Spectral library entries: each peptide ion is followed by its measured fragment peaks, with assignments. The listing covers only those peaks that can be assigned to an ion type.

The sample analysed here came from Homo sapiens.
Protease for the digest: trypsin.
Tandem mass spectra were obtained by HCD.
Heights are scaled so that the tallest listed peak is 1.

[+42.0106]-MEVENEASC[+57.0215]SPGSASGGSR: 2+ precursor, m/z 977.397
102.055;0.171 [Imm-E] / 146.062;0.179 [a1] / 158.092;0.089 [y1-NH3] / 159.076;0.089 [int. AS]
174.058;0.411 [b1] / 175.119;0.168 [y1] / 244.092;0.167 [int. EN] / 303.099;1.000 [b2]
376.189;0.127 [y4] / 402.166;0.447 [b3] / 463.231;0.127 [y5] / 531.211;0.171 [b4]
534.261;0.172 [y6] / 756.288;0.108 [b6-H2O] / 774.296;0.401 [b6] / 775.370;0.893 [y9]
862.397;0.444 [y10] / 1022.419;0.174 [y11] / 1109.445;0.492 [y12] / 1180.484;0.190 [y13]
Confidence in the match: firm, 99%

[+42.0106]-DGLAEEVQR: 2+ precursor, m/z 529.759
101.071;0.040 [Imm-Q] / 102.055;0.043 [Imm-E] / 112.087;0.015 [Imm-R-NH3] / 130.050;0.053 [a1]
143.118;0.250 [int. GL-CO] / 157.108;0.012 [y1-H2O] / 157.133;0.029 [int. LA-CO] / 158.044;0.095 [b1]
158.092;0.042 [y1-NH3] / 171.112;0.093 [int. GL] / 173.092;0.048 [int. AE-CO] / 175.119;0.323 [y1]
185.128;0.027 [int. LA] / 187.071;0.014 [a2] / 197.056;0.094 [b2-H2O] / 201.087;0.120 [int. AE]
201.122;0.055 [int. EV-CO] / 211.107;0.028 [int. EV-H2O] / 215.066;0.176 [b2] / 228.134;0.031 [int. VQ]
229.118;0.025 [int. EV] / 242.149;0.026 [int. GLA] / 259.092;0.038 [int. EE] / 286.151;0.101 [y2-NH3]
300.155;0.176 [a3] / 303.177;0.106 [y2] / 310.139;0.071 [b3-H2O] / 328.150;0.268 [b3]
330.128;0.079 [int. AEE] / 381.177;0.027 [b4-H2O] / 385.217;0.031 [y3-NH3] / 399.185;0.067 [b4]
402.246;0.190 [y3] / 429.195;0.013 [int. AEEV] / 642.322;0.056 [y5-H2O] / 660.330;0.452 [y5]
713.351;0.033 [y6-H2O] / 714.341;0.034 [y6-NH3] / 731.367;1.000 [y6] / 844.446;0.012 [y7]
901.467;0.032 [y8]
Confidence in the match: firm, 99%

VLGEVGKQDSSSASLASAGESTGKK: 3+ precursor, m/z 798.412
185.165;0.204 [a2] / 186.124;0.041 [int. GK] / 213.160;0.148 [b2] / 399.223;0.160 [b4]
432.723;0.053 [y9^2+] / 459.232;0.035 [y10-H2O^2+] / 468.247;0.059 [y10^2+] / 520.308;0.133 [y5]
524.786;0.047 [y11^2+] / 585.292;0.053 [b12-H2O^2+] / 594.294;0.051 [b12^2+] / 621.314;0.045 [b13-NH3^2+]
664.328;0.354 [b14-H2O^2+] / 673.333;0.072 [b14^2+] / 706.375;0.349 [y7] / 720.865;0.036 [b15-H2O^2+]
777.411;0.264 [y8] / 792.407;0.047 [precursor-H2O^3+] / 864.443;0.787 [y9] / 926.487;0.042 [b9]
935.479;1.000 [y10] / 948.466;0.182 [y20^2+] / 998.003;0.069 [y21^2+] / 1048.565;0.208 [y11]
1091.028;0.308 [y23^2+] / 1135.587;0.339 [y12] / 1147.593;0.051 [y24^2+] / 1206.628;0.051 [y13]
1258.637;0.044 [b13] / 1327.644;0.120 [b14-H2O] / 1345.672;0.055 [b14]
Confidence in the match: firm, 99%

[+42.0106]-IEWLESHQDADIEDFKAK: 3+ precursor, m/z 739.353
110.071;0.052 [Imm-H] / 120.081;0.141 [Imm-F] / 128.107;0.717 [a1] / 129.102;0.407 [y1-H2O]
130.086;0.048 [y1-NH3] / 147.111;0.062 [y1] / 156.101;0.411 [b1] / 159.091;1.000 [Imm-W]
201.123;0.079 [y2-NH3] / 215.139;0.155 [int. LE-CO] / 218.150;0.146 [y2] / 225.098;0.056 [int. SH]
243.133;0.288 [int. LE] / 266.122;0.075 [int. HQ] / 285.144;0.345 [b2] / 288.133;0.108 [int. EW-CO]
298.117;0.093 [int. EW-H2O] / 316.128;0.094 [int. EW] / 346.241;0.108 [y3] / 471.222;0.332 [b3]
493.313;0.353 [y4] / 608.338;0.332 [y5] / 708.839;0.310 [y12^2+] / 737.382;0.613 [y6]
752.352;0.346 [y13^2+] / 807.877;0.335 [y14-H2O^2+] / 816.873;0.421 [y14^2+] / 850.467;0.158 [y7]
873.420;0.653 [y15^2+] / 965.482;0.171 [y8] / 966.452;0.908 [y16^2+] / 1021.968;0.095 [y17-H2O^2+]
1022.469;0.141 [y17-NH3^2+] / 1030.979;0.303 [y17^2+] / 1036.527;0.112 [y9] / 1151.548;0.120 [y10]
Confidence in the match: firm, 99%